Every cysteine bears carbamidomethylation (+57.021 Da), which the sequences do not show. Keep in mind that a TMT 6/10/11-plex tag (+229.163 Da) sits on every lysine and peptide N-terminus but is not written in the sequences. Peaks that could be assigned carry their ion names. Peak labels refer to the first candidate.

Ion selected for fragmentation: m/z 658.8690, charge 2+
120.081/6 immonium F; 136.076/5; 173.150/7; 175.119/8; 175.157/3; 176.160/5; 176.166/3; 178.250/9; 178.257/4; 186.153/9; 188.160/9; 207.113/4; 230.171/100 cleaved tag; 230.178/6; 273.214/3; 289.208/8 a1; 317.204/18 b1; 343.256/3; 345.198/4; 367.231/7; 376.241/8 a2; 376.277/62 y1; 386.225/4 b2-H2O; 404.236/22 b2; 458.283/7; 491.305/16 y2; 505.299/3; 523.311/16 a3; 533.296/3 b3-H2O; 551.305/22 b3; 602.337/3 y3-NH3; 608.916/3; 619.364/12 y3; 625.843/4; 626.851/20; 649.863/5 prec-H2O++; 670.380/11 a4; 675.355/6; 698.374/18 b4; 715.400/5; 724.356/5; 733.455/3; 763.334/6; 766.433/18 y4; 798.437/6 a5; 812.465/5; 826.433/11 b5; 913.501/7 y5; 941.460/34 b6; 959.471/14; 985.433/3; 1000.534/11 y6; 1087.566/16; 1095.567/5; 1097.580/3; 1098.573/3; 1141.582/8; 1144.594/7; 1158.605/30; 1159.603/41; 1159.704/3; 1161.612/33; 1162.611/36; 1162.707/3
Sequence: SSFFQDK
Confidence: 99%
Next best: nothing close
Modifications: only the fixed ones
Explained intensity: 54%
Bonds covered: 6 of 6
Neutral mass: 1315.723 Da
Residues whose order the peaks leave open: none

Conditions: Organism of origin: Desulfitobacterium hafniense DCB-2. Sample details: strain: DCB-2; material: cells; extract: OFF-Gel peptide fraction; fraction: 06. Proteolysis: trypsin. Fragment spectra were generated by HCD and measured on Orbitrap Fusion Lumos.